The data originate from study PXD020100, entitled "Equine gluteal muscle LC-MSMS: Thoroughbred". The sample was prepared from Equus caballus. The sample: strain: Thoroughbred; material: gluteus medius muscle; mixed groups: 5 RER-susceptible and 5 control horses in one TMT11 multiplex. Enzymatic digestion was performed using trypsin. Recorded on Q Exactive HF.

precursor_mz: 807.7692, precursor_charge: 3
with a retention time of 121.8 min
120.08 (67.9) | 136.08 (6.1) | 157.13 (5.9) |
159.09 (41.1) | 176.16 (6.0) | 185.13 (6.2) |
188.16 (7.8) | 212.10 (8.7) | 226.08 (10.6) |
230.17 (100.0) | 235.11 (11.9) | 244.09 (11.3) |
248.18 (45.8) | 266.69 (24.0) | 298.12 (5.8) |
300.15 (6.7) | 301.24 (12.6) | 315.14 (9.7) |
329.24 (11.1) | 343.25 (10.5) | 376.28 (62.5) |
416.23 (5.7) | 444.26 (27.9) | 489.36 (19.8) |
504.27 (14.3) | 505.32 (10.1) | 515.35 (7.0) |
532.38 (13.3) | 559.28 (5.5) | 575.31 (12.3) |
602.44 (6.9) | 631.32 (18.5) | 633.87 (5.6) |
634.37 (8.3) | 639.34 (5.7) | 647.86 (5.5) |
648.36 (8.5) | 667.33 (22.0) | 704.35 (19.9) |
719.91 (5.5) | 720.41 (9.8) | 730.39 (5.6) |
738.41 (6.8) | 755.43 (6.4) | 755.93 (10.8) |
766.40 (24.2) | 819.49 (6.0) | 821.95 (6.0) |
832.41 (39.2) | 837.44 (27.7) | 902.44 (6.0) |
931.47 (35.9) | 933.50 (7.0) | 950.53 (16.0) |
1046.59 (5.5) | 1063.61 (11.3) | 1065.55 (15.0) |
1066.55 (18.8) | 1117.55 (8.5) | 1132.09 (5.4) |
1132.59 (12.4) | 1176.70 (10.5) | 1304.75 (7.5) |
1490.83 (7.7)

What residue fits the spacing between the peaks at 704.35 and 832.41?
Spacing 128.06 -> glutamine (Q), residue mass 128.06.

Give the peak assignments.
159.09 is imm(W) | 230.17 is cleaved tag | 266.69 is y2^2 | 301.24 is a1 | 329.24 is b1 | 376.28 is y1 | 444.26 is b2 | 515.35 is y2-17 | 532.38 is y2 | 575.31 is b3 | 704.35 is b4 | 819.49 is y5 | 832.41 is b5 | 931.47 is b6 | 933.50 is y6-17 | 950.53 is y6 | 1046.59 is y7-17 | 1063.61 is y7 | 1117.55 is b7 | 1176.70 is y8 | 1304.75 is y9 | 1490.83 is y10

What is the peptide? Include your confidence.
[TMT6plex]-VDMEQVWQLLMTADRK[TMT6plex] (0.99)

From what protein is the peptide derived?
Immunoglobulin-like and fibronectin type III domain-containing protein 1 (A0A3Q2HDI2), residues 163 to 178; the same sequence is also encoded elsewhere (other genes: 2).